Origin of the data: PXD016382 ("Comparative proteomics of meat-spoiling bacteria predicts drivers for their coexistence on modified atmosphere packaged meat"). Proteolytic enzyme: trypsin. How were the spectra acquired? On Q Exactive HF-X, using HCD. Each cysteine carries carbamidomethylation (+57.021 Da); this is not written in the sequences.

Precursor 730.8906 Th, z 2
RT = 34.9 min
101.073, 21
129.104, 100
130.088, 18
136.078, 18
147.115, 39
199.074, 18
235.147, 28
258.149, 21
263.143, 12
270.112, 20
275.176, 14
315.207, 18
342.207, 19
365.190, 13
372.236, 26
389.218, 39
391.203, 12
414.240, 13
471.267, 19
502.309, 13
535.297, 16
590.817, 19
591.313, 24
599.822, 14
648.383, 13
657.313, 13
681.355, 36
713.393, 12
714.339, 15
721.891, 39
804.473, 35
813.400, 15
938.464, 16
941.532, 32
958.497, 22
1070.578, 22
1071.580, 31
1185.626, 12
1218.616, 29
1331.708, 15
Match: VYQEHGVLYGPAK (0.99)
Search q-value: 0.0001 | Organism: Carnobacterium maltaromaticum | Observed mass: 1459.767 Da
Peak labels:
101.073, 21 [imm Q]
129.104, 100 [y1-H2O+]
130.088, 18 [y1-NH3+]
136.078, 18 [imm Y]
147.115, 39 [y1+]
199.074, 18 [unassigned]
235.147, 28 [a2+]
258.149, 21 [unassigned]
263.143, 12 [b2+]
270.112, 20 [unassigned]
275.176, 14 [unassigned]
315.207, 18 [y3+]
342.207, 19 [unassigned]
365.190, 13 [unassigned]
372.236, 26 [unassigned]
389.218, 39 [unassigned]
391.203, 12 [b3+]
414.240, 13 [unassigned]
471.267, 19 [y9++]
502.309, 13 [unassigned]
535.297, 16 [y5+]
590.817, 19 [y11-H2O++]
591.313, 24 [y11-NH3++]
599.822, 14 [y11++]
648.383, 13 [y6+]
657.313, 13 [b5+]
681.355, 36 [y12++]
713.393, 12 [unassigned]
714.339, 15 [unassigned]
721.891, 39 [precursor-H2O++]
804.473, 35 [y8+]
813.400, 15 [b7+]
938.464, 16 [unassigned]
941.532, 32 [y9+]
958.497, 22 [unassigned]
1070.578, 22 [y10+]
1071.580, 31 [unassigned]
1185.626, 12 [unassigned]
1218.616, 29 [unassigned]
1331.708, 15 [unassigned]
Probably mixed in: KLGDENTSLINQK/2 at m/z 730.40, with y2+ 275.176, y3+ 389.218, b4+ 414.240, y4+ 502.309, b9+ 958.497, b10+ 1071.580, b11+ 1185.626, y11+ 1218.616